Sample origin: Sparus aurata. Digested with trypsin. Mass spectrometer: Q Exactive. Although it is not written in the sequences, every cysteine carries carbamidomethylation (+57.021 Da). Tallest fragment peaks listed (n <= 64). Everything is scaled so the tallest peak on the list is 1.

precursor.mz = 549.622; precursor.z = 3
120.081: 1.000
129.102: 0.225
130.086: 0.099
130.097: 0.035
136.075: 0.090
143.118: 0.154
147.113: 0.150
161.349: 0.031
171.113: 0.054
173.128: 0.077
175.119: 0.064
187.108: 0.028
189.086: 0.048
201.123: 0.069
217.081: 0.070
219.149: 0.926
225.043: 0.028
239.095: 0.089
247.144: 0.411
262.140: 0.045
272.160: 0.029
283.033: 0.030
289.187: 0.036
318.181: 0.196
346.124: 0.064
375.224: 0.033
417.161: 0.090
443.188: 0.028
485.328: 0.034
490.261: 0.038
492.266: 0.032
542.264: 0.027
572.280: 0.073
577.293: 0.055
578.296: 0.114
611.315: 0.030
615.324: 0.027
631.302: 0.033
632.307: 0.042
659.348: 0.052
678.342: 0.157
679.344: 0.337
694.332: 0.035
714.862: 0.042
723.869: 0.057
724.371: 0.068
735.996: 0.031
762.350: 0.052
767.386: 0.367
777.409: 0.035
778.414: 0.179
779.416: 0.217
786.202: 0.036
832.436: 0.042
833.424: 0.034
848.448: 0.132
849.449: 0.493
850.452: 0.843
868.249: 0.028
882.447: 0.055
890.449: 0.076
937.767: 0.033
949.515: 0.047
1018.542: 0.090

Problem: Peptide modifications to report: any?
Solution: None.

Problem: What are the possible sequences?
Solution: ISEEAVKKEEELDK (99%)

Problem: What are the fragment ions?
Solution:
| m/z | ion |
|---|---|
| 129.10 | y1-H2O |
| 130.09 | y1-NH3 |
| 147.11 | y1 |
| 173.13 | a2 |
| 201.12 | b2 |
| 262.14 | y2 |
| 375.22 | y3 |
| 659.35 | y11++ |
| 714.86 | y12-H2O++ |
| 723.87 | y12++ |
| 724.37 | y12++ isotope |
| 762.35 | y6 |
| 767.39 | y13++ |
| 890.45 | y7 |
| 1018.54 | y8 |

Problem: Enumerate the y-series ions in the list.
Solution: y1, y2, y3, y6, y7, y8, y11, y12 and y13.

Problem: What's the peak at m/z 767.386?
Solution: m/z 767.386 = y13++; the last 13 residues (SEEAVKKEEELDK), charge 2+.

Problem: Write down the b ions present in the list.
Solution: b2.

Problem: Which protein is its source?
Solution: Protein phosphatase 1B (ppm1bb, A0A671YX04), residues 296 to 309.